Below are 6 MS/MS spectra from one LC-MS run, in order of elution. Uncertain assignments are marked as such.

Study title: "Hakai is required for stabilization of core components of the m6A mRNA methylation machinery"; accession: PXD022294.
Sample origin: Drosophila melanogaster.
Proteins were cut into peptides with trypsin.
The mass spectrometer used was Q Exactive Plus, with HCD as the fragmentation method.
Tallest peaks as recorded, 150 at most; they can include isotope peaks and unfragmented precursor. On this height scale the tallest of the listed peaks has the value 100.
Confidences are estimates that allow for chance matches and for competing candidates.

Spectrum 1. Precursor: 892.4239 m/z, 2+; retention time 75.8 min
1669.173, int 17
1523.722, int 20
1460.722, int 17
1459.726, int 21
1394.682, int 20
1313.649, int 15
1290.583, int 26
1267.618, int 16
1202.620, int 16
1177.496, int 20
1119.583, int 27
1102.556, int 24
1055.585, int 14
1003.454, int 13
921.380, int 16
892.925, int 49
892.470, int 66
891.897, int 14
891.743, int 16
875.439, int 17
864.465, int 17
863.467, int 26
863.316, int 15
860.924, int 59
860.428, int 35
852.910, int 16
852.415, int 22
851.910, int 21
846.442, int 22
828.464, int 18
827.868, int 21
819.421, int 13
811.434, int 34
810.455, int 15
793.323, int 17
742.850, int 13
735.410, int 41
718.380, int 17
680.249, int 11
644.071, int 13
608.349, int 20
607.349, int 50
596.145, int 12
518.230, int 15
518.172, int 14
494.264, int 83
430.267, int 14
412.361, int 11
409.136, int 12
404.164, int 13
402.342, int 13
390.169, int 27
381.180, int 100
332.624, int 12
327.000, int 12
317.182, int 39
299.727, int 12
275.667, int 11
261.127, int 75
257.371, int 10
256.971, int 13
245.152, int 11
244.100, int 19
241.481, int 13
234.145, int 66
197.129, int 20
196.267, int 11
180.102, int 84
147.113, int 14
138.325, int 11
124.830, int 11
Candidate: LMEQM(+31.99)QQQQLLM(+15.99)SK
Confidence in the match: 0.85
Modifications: dioxidation on M5 and oxidation on M12
Monoisotopic mass: 1782.8314 Da
Protein's organism: Drosophila melanogaster
Fragment assignments:
147.113	y1
234.145	y2
381.180	y3
494.264	y4
607.349	y5
735.410	y6
863.467	y7
1119.583	y9
793.323	b6
921.380	b7
1177.496	b9
1290.583	b10
317.182	y3-CH4SO
430.267	y4-CH4SO
718.380	y6-NH3
846.442	y7-NH3
1055.585	y9-CH4SO
1102.556	y9-NH3
860.428	p-CH4SO++
608.349	y5 isotope
860.924	p-CH4SO++ isotope
864.465	y7 isotope

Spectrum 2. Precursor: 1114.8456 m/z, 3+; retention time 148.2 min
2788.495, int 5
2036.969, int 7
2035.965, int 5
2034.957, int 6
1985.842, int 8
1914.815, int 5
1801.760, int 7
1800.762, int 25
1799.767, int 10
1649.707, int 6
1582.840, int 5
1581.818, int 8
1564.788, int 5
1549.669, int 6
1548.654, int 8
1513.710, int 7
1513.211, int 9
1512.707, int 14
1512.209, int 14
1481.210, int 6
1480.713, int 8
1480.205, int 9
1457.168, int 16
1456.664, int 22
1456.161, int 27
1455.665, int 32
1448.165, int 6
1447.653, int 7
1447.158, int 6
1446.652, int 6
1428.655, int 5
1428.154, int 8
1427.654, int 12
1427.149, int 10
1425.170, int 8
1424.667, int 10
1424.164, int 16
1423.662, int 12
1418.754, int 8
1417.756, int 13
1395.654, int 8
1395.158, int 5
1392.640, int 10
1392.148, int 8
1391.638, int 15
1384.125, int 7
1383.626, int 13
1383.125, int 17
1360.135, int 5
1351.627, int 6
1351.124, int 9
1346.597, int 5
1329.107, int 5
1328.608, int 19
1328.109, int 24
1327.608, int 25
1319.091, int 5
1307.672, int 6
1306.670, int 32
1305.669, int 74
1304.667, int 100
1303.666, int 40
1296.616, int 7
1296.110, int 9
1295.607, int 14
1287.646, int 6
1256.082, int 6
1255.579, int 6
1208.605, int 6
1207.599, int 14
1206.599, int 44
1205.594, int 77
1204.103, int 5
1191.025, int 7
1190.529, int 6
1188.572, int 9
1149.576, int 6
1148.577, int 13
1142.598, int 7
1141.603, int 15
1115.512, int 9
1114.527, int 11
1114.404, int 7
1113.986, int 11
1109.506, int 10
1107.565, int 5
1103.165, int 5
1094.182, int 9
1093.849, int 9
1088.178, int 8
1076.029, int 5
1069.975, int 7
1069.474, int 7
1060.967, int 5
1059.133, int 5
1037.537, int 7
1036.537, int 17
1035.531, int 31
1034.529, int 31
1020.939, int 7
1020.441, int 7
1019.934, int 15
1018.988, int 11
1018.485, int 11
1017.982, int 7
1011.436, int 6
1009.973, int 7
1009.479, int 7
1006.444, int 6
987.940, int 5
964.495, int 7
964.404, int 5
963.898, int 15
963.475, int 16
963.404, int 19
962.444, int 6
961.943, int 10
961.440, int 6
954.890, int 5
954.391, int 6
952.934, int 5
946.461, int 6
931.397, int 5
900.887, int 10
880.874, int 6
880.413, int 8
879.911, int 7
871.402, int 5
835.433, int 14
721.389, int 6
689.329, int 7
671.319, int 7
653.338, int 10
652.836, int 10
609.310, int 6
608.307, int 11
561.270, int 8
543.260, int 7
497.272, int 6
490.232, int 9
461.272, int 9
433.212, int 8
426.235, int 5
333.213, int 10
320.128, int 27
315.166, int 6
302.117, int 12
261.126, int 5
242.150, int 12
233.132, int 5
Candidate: ATM(+15.99)LGAQGSDEDREATEMLVGNAQNLM(+31.99)QSVK
Confidence in the match: 0.75
Other candidates: ATM(+15.99)LGAQGSDEDREATEM(+31.99)LVGNAQNLMQSVK (0.10)
Protein's organism: Drosophila melanogaster
Fragment assignments for the leading candidate:
333.213	y3
461.272	y4
1564.788	y14
1076.029	y19++
1255.579	y22++
1327.608	y24++
1391.638	y25++
1427.149	y26++
1455.665	y27++
1512.209	y28++
320.128	b3
433.212	b4
490.232	b5
561.270	b6
689.329	b7
1548.654	b15
1649.707	b16
1319.091	y24-NH3++
1383.125	y25-NH3++
1446.652	y27-H2O++
302.117	b3-H2O
426.235	b5-CH4SO
497.272	b6-CH4SO
543.260	b6-H2O
671.319	b7-H2O
880.874	b17-H2O++
1351.124	b26-H2O++
242.150	int. LGA
315.166	int. QSV
1256.082	y22++ isotope
1328.109	y24++ isotope
1328.608	y24++ 2nd isotope
1329.107	y24++ 3rd isotope
1351.627	b26-H2O++ isotope
1383.626	y25-NH3++ isotope
1384.125	y25-NH3++ 2nd isotope
1392.148	y25++ isotope
1392.640	y25++ 2nd isotope
1427.654	y26++ isotope
1428.154	y26++ 2nd isotope
1428.655	y26++ 3rd isotope
1447.158	y27-H2O++ isotope
1447.653	y27-H2O++ 2nd isotope
1448.165	y27-H2O++ 3rd isotope
1456.161	y27++ isotope
1456.664	y27++ 2nd isotope
1457.168	y27++ 3rd isotope
1512.707	y28++ isotope
1513.211	y28++ 2nd isotope
1513.710	y28++ 3rd isotope
1549.669	b15 isotope

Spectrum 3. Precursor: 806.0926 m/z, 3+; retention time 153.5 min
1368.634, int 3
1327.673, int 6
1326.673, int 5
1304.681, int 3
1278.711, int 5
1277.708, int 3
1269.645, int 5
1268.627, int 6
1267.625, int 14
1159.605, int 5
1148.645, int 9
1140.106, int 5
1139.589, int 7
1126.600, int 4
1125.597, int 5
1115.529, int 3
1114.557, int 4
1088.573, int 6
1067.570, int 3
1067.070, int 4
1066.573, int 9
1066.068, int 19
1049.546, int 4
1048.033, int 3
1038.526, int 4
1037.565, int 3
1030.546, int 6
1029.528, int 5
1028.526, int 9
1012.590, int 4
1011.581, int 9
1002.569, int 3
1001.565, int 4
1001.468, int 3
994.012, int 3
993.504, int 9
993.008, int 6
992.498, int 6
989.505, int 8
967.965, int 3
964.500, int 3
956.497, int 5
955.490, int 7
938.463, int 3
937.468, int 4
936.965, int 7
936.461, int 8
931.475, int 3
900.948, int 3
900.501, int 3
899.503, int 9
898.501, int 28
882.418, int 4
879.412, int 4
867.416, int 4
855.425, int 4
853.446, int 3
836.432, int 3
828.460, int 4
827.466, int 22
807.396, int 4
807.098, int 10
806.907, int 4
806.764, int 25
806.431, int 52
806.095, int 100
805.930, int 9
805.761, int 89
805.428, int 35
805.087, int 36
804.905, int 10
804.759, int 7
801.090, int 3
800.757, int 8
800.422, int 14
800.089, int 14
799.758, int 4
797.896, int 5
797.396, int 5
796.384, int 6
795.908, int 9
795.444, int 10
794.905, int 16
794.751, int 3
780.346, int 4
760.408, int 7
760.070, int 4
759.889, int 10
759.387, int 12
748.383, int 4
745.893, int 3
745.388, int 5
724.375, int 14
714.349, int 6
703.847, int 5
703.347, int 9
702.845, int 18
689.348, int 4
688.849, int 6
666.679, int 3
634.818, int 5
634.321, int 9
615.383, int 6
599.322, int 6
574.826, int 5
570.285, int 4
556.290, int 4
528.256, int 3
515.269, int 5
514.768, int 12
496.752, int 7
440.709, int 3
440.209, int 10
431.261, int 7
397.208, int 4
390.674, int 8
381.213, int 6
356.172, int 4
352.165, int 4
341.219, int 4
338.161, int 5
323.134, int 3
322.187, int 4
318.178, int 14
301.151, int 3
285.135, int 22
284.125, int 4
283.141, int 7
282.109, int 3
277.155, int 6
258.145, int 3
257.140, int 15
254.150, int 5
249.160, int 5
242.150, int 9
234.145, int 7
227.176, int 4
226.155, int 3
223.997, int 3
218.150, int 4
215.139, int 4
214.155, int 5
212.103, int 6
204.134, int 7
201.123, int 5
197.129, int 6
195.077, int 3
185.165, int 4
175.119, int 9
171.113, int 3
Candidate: HFATAHDVIFQHIAPDAIINGK via the M+1 peak
Confidence in the match: 0.99
Modifications: none
Monoisotopic mass: 2414.2495 Da
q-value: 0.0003
Protein's organism: Drosophila melanogaster
Fragment assignments:
204.134	y2
318.178	y3
431.261	y4
615.383	y6
827.466	y8
898.501	y9
1011.581	y10
1148.645	y11
574.826	y11++
1030.546	y19++
1066.068	y20++
760.070	y21+++
285.135	b2
356.172	b3
528.256	b5
780.346	b7
390.674	b7++
879.412	b8
440.209	b8++
992.498	b9
496.752	b9++
570.285	b10++
1267.625	b11
634.321	b11++
702.845	b12++
759.387	b13++
794.905	b14++
900.948	b16++
936.461	b17++
1049.546	b19++
301.151	y3-NH3
338.161	b3-H2O
257.140	a2
964.500	a9
799.758	p-H2O+++
800.089	p-NH3+++
805.761	p+++
227.176	int. II
284.125	int. APD
322.187	int. HIA
341.219	int. IIN
352.165	int. HDV
397.208	int. IAPD
258.145	a2 isotope
440.709	b8++ isotope
634.818	b11++ isotope
703.347	b12++ isotope
703.847	b12++ 2nd isotope
759.889	b13++ isotope
760.408	y21+++ isotope
800.422	p-NH3+++ isotope
800.757	p-NH3+++ 2nd isotope
801.090	p-NH3+++ 3rd isotope
806.095	p+++ isotope
806.431	p+++ 2nd isotope
806.764	p+++ 3rd isotope
899.503	y9 isotope
900.501	y9 2nd isotope
936.965	b17++ isotope
937.468	b17++ 2nd isotope
993.504	b9 isotope
1012.590	y10 isotope
1066.573	y20++ isotope
1067.070	y20++ 2nd isotope
1067.570	y20++ 3rd isotope
1268.627	b11 isotope

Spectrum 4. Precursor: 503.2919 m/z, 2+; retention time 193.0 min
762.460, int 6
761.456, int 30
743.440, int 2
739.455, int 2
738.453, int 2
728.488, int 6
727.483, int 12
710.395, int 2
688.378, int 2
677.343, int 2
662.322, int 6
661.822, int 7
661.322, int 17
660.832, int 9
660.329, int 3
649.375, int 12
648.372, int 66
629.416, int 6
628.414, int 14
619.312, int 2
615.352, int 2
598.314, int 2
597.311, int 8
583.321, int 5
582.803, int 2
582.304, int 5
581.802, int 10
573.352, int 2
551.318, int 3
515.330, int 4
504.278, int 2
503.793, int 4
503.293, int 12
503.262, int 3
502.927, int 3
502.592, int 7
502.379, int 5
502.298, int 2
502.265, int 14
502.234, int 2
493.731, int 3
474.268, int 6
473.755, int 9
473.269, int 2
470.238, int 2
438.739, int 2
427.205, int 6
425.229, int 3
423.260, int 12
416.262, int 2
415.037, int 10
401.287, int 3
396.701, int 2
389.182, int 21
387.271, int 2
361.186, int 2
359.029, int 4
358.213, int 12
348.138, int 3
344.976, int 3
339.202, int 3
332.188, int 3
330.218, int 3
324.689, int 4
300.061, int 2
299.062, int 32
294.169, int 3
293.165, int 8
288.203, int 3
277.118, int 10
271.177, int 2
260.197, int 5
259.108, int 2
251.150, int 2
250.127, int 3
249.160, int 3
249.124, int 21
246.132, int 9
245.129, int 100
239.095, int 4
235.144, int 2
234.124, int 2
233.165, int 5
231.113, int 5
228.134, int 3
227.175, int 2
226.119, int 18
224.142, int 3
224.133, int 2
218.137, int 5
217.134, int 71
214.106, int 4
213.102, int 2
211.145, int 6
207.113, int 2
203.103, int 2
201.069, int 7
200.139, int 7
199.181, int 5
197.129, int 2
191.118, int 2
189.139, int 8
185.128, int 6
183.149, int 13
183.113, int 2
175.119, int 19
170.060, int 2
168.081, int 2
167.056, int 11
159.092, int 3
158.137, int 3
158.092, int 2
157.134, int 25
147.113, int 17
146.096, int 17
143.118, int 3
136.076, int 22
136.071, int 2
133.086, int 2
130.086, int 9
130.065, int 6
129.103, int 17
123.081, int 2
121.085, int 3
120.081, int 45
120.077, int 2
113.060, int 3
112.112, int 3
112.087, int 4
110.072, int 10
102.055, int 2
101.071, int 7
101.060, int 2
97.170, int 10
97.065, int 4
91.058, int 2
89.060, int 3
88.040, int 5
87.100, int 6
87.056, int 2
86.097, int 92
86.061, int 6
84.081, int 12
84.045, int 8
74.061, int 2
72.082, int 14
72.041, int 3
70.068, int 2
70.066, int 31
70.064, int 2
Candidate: (+26.02)-FALPQYLK
Confidence in the match: 0.75
Fragment assignments:
147.113	y1
260.197	y2
423.260	y3
551.318	y4
648.372	y5
324.689	y5++
761.456	y6
245.129	b2
358.213	b3
583.321	b5
129.103	y1-H2O
130.086	y1-NH3
146.096	a1
217.134	a2
330.218	a3
503.293	p++
157.134	int. AL-CO
183.149	int. LP-CO
185.128	int. AL
211.145	int. LP
226.119	int. PQ
339.202	int. LPQ
389.182	int. PQY
502.265	int. LPQY
70.066	imm. P
84.045	imm. Q-NH3
84.081	imm. K-NH3
86.097	imm. L/I
101.071	imm. Q
120.081	imm. F
136.076	imm. Y
87.100	imm. L/I isotope
121.085	imm. F isotope
158.137	int. AL-CO isotope
218.137	a2 isotope
246.132	b2 isotope
503.793	p++ isotope
649.375	y5 isotope
762.460	y6 isotope

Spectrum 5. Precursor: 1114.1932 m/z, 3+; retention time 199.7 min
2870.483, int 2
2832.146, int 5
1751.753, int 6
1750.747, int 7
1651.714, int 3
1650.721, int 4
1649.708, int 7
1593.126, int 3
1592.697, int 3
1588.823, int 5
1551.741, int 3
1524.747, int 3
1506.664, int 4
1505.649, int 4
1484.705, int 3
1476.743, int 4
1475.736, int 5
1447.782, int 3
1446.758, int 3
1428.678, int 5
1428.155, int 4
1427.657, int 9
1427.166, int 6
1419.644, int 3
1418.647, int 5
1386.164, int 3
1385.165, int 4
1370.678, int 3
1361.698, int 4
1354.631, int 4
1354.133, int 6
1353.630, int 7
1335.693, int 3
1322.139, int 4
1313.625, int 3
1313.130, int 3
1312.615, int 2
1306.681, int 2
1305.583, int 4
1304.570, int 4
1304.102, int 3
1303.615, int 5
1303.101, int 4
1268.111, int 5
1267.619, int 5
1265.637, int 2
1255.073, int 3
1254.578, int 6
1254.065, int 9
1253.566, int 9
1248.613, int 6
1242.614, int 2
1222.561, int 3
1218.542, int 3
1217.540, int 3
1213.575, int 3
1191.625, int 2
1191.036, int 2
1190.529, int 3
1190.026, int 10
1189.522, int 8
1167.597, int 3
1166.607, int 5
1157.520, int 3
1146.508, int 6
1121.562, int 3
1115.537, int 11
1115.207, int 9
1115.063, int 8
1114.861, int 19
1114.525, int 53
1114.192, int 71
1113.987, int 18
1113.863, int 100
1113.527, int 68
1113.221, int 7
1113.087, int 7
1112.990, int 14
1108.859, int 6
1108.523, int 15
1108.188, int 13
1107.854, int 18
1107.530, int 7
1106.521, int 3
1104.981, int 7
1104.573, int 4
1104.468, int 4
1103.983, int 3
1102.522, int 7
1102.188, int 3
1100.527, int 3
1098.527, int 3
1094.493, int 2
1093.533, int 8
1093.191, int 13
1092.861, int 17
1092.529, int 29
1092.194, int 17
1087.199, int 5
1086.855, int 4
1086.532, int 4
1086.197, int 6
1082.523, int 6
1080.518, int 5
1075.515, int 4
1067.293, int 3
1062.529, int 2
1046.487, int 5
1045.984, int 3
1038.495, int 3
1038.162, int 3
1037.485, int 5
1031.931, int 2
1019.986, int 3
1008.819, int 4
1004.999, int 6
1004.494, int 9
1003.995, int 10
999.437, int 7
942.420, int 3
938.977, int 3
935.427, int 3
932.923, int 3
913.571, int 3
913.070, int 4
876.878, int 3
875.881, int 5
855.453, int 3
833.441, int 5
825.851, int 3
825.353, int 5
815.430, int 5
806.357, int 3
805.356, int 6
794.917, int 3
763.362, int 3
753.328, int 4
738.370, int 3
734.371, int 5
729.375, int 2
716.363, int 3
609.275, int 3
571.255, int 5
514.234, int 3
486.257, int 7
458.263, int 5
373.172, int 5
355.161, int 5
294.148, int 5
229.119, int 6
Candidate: DLSGLFTVKGDDINLTGSSNSAFGHSFGGYM(+15.99)K via the M+2 peak
Confidence in the match: 0.99
Modifications: oxidation on M31
Monoisotopic mass: 3337.5561 Da
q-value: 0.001
Protein's organism: Drosophila melanogaster
Fragment assignments:
294.148	y2
514.234	y4
571.255	y5
805.356	y7
942.420	y8
999.437	y9
1146.508	y10
1217.540	y11
609.275	y11++
1304.570	y12
1505.649	y14
753.328	y14++
1592.697	y15
1649.708	y16
825.353	y16++
1750.747	y17
875.881	y17++
1045.984	y20++
1189.522	y23++
1253.566	y24++
1303.101	y25++
1353.630	y26++
1427.166	y27++
1037.485	y30+++
229.119	b2
373.172	b4
486.257	b5
734.371	b7
833.441	b8
1248.613	b12
1361.698	b13
1475.736	b14
738.370	b14++
1588.823	b15
794.917	b15++
1267.619	b25++
1094.493	y21-H2O++
1157.520	y23-CH4SO++
1418.647	y27-NH3++
355.161	b4-H2O
716.363	b7-H2O
815.430	b8-H2O
729.375	b14-H2O++
458.263	a5
1092.194	p-CH4SO+++
1107.530	p-H2O+++
1107.854	p-NH3+++
1113.527	p+++
806.357	y7 isotope
825.851	y16++ isotope
1046.487	y20++ isotope
1092.529	p-CH4SO+++ isotope
1092.861	p-CH4SO+++ 2nd isotope
1093.191	p-CH4SO+++ 3rd isotope
1108.188	p-NH3+++ isotope
1108.523	p-NH3+++ 2nd isotope
1108.859	p-NH3+++ 3rd isotope
1113.863	p+++ isotope
1114.192	p+++ 2nd isotope
1114.525	p+++ 3rd isotope
1190.026	y23++ isotope
1190.529	y23++ 2nd isotope
1191.036	y23++ 3rd isotope
1218.542	y11 isotope
1254.065	y24++ isotope
1254.578	y24++ 2nd isotope
1255.073	y24++ 3rd isotope
1268.111	b25++ isotope
1305.583	y12 isotope
1354.133	y26++ isotope
1354.631	y26++ 2nd isotope
1427.657	y27++ isotope
1428.155	y27++ 2nd isotope
1476.743	b14 isotope
1506.664	y14 isotope
1650.721	y16 isotope
1651.714	y16 2nd isotope
1751.753	y17 isotope

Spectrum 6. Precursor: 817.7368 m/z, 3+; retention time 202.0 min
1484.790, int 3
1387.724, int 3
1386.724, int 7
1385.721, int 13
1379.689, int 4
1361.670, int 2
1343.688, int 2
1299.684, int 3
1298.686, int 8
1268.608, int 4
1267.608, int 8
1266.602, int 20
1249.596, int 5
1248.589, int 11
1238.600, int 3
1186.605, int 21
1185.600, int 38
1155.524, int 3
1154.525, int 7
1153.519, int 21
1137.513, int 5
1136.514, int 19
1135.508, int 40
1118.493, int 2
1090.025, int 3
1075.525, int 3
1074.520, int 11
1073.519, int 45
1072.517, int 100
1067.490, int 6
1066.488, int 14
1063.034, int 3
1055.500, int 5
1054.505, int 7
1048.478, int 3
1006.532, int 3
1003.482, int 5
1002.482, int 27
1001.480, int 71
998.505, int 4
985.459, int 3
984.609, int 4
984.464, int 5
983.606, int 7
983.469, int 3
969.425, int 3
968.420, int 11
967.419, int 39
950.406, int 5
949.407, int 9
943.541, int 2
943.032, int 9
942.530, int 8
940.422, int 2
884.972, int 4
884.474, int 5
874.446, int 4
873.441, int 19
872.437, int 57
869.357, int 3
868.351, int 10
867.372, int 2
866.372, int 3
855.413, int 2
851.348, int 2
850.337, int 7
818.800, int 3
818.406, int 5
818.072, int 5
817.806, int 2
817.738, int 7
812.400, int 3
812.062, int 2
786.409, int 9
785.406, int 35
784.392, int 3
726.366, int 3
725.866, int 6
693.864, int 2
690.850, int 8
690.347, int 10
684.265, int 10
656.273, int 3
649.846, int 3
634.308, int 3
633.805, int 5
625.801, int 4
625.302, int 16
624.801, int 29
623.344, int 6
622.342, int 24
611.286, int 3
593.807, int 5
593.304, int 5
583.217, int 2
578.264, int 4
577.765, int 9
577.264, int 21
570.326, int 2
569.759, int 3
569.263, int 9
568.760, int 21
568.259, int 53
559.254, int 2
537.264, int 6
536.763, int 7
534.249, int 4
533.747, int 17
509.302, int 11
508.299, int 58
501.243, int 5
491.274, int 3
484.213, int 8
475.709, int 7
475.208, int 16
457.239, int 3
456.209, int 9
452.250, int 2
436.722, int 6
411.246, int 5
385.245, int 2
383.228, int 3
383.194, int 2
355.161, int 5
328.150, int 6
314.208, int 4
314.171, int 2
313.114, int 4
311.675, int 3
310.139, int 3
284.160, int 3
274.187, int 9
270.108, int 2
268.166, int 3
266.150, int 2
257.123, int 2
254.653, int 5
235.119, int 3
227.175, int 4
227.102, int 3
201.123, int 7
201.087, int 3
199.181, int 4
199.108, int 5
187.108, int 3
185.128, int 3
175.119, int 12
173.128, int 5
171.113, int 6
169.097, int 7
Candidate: SPE(+14.02)QC(+125.05)PSVVSLLAESYNPHVR
Confidence in the match: 0.30
Other candidates: PSE(+14.02)QC(+125.05)PSVVSLLAESYNPHVR (0.25)
Fragment assignments for the leading candidate:
175.119	y1
274.187	y2
411.246	y3
508.299	y4
254.653	y4++
622.342	y5
311.675	y5++
785.406	y6
872.437	y7
436.722	y7++
1001.480	y8
501.243	y8++
1072.517	y9
536.763	y9++
1185.600	y10
593.304	y10++
1298.686	y11
649.846	y11++
1385.721	y12
1484.790	y13
884.474	y16++
998.505	y17++
328.150	b3
456.209	b4
684.265	b5
868.351	b7
967.419	b8
1066.488	b9
1153.519	b10
1266.602	b11
1379.689	b12
491.274	y4-NH3
855.413	y7-NH3
983.469	y8-H2O
1054.505	y9-H2O
310.139	b3-H2O
850.337	b7-H2O
949.407	b8-H2O
1048.478	b9-H2O
1135.508	b10-H2O
1248.589	b11-H2O
1361.670	b12-H2O
656.273	a5
1238.600	a11
812.062	p-NH3+++
817.738	p+++
169.097	int. SV-H2O
173.128	int. SL-CO
185.128	int. LA
187.108	int. SV
199.181	int. LL-CO
201.087	int. AE
201.123	int. SL
227.175	int. LL
235.119	int. PH
266.150	int. PSV-H2O
284.160	int. PSV
314.171	int. LAE
314.208	int. SLL
383.228	int. PSVV
385.245	int. SLLA
509.302	y4 isotope
537.264	y9++ isotope
593.807	y10++ isotope
623.344	y5 isotope
786.409	y6 isotope
812.400	p-NH3+++ isotope
818.072	p+++ isotope
818.406	p+++ 2nd isotope
869.357	b7 isotope
873.441	y7 isotope
874.446	y7 2nd isotope
884.972	y16++ isotope
950.406	b8-H2O isotope
968.420	b8 isotope
969.425	b8 2nd isotope
1002.482	y8 isotope
1003.482	y8 2nd isotope
1055.500	y9-H2O isotope
1067.490	b9 isotope
1073.519	y9 isotope
1074.520	y9 2nd isotope
1075.525	y9 3rd isotope
1136.514	b10-H2O isotope
1137.513	b10-H2O 2nd isotope
1154.525	b10 isotope
1155.524	b10 2nd isotope
1186.605	y10 isotope
1249.596	b11-H2O isotope
1267.608	b11 isotope
1268.608	b11 2nd isotope
1299.684	y11 isotope
1386.724	y12 isotope
1387.724	y12 2nd isotope